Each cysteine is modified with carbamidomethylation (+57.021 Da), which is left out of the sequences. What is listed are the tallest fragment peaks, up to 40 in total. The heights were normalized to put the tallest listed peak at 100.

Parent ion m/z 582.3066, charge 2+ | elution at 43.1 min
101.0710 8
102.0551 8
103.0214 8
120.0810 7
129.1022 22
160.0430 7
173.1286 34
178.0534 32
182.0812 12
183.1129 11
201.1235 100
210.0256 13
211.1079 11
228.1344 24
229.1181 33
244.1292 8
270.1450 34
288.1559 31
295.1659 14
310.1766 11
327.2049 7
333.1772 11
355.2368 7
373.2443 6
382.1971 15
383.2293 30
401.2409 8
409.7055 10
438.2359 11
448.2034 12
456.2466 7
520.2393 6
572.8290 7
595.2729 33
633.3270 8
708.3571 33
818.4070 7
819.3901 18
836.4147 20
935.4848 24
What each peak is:
ion	m/z
imm Q	101.0710
a1	102.0551
imm F	120.0810
a2	201.1235
b2-H2O	211.1079
internal VQ	228.1344
b2	229.1181
internal DK	244.1292
b3-H2O	310.1766
internal VVQ	327.2049
y3	333.1772
y7-H2O++	409.7055
b4-H2O	438.2359
y4	448.2034
b4	456.2466
internal FDKE	520.2393
y5	595.2729
y6	708.3571
y7-H2O	818.4070
y7-NH3	819.3901
y7	836.4147
y8	935.4848
Candidate peptides:
#1 EVVQIFDKEG (high, 99%)
Modifications: none
Chemical formula: C52H82N12O18
Theoretical neutral mass: 1162.5870 Da
Intensity explained: 58%
Backbone bonds with an ion: 6 of 9
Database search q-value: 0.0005
Measured neutral mass: 1162.599 Da
Termini: one end was not made by the enzyme
Residues the ladder does not order: E1-V2, K8-G10

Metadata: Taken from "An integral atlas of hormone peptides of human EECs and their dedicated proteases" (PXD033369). The sample was taken from Homo sapiens. Sample details: genotype: CPE knockout. Proteins were proteolysed with trypsin. The peptides were measured on Orbitrap Exploris 480.